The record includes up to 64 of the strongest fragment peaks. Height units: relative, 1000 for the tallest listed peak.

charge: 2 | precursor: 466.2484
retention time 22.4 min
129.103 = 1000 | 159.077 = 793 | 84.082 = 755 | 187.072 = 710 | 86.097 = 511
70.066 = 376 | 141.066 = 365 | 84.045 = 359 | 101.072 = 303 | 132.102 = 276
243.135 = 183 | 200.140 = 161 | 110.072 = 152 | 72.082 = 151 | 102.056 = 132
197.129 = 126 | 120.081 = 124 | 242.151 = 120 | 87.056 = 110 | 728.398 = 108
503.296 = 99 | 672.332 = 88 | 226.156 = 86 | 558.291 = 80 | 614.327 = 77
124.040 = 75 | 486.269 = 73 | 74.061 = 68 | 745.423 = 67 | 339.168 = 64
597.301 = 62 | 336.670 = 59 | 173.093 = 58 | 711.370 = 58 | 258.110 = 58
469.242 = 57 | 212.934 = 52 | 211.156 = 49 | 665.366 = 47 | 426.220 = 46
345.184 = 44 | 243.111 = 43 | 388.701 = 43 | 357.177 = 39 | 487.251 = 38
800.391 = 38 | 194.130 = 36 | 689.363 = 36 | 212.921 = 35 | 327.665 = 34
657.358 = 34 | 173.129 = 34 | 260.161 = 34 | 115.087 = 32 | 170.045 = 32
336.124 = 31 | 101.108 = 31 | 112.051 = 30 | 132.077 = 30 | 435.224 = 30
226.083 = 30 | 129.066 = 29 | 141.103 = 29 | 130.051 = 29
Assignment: GEAKTANQL
Reliability: high
Modified residues: none | Molecular formula: C38H66N12O15 | Calculated monoisotopic mass: 930.4771 Da | Precursor mass error: +5.6 ppm | Explained intensity: 57% | Backbone bonds with an ion: 6 of 8 | Source protein: DNA repair protein RAD50 (RAD50, Q92878) | Protein positions: 406-414 | Species: Homo sapiens | Measured neutral mass: 930.482 Da | Order not fixed by the main ion series: G1-E2, K4-T5
Marked peaks:
mz,ion
74.061,imm T
84.045,imm E-H2O
84.082,imm K-NH3
86.097,imm L/I
87.056,imm N
101.072,imm Q
101.108,imm K
102.056,imm E
132.102,y1
159.077,a2
187.072,b2
242.151,y2-H2O
243.135,y2-NH3
258.110,b3
260.161,y2
327.665,b7-H2O++
336.670,b7++
357.177,y3-NH3
469.242,b5-H2O
487.251,b5
558.291,b6
657.358,y6-NH3
672.332,b7
728.398,y7-NH3
745.423,y7
800.391,b8

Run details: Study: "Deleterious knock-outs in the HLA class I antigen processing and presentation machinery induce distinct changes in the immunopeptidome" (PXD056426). Biological source: Homo sapiens. Sample conditions: strain: HAP1; material: cultured cells; extract: HLA class I immunopeptides (W6/32 immunoprecipitation). Peptides analyzed as is, no protease digest. MS2 spectra: HCD, acquired on Q Exactive HF.